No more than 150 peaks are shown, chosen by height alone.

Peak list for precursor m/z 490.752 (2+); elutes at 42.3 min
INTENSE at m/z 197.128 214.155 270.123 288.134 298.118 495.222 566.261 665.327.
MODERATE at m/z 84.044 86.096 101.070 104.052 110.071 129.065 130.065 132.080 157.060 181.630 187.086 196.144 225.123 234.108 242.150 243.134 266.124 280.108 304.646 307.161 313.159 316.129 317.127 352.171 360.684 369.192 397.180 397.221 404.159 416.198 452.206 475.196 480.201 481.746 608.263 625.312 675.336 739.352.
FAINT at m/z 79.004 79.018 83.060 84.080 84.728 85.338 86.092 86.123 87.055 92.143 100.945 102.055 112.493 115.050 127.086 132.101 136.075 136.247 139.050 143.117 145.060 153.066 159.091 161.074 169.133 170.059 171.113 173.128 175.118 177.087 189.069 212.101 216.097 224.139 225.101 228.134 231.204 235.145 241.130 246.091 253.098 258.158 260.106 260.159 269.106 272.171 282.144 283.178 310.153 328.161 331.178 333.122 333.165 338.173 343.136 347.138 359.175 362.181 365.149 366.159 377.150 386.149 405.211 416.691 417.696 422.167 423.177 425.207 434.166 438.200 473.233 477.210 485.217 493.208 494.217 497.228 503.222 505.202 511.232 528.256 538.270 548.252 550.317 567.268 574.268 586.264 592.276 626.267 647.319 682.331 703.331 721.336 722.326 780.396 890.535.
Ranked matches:
1) QIGGPMHQL: 0.99
PTMs: none
Elemental formula: C42H69N13O12S
Intensity explained: 26%
Bonds covered: 7 of 8
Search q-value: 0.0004
Neutral mass: 979.489 Da
Specificity: one end was not made by the enzyme
Residues whose order the peaks leave open: Q1-I2
Fragment matches:
132.101 → y1+
260.159 → y2+
397.221 → y3+
528.256 → y4+
625.312 → y5+
313.159 → y5++
682.331 → y6+
739.352 → y7+
242.150 → b2+
721.336 → b7+
425.207 → b8++
243.134 → y2-NH3+
511.232 → y4-NH3+
304.646 → y5-NH3++
722.326 → y7-NH3+
224.139 → b2-H2O+
225.123 → b2-NH3+
282.144 → b3-NH3+
703.331 → b7-H2O+
352.171 → b7-H2O++
416.198 → b8-H2O++
416.691 → b8-NH3++
101.070 → a1+
214.155 → a2+
481.746 → precursor-H2O++
212.101 → int. GGP
228.134 → int. IGG
366.159 → int. PMH
423.177 → int. GPMH
494.217 → int. PMHQ
84.044 → imm(Q-NH3)
86.096 → imm(L/I)
104.052 → imm(M)
110.071 → imm(H)

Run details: Species of origin: Arabidopsis thaliana. The sample: genotype: DCS2 overexpression (YFP tag); treatment: immunoprecipitation bait DCS2 (YFP tag). The peptides result from digestion with trypsin. The instrument was Orbitrap Fusion, and the fragmentation method was HCD.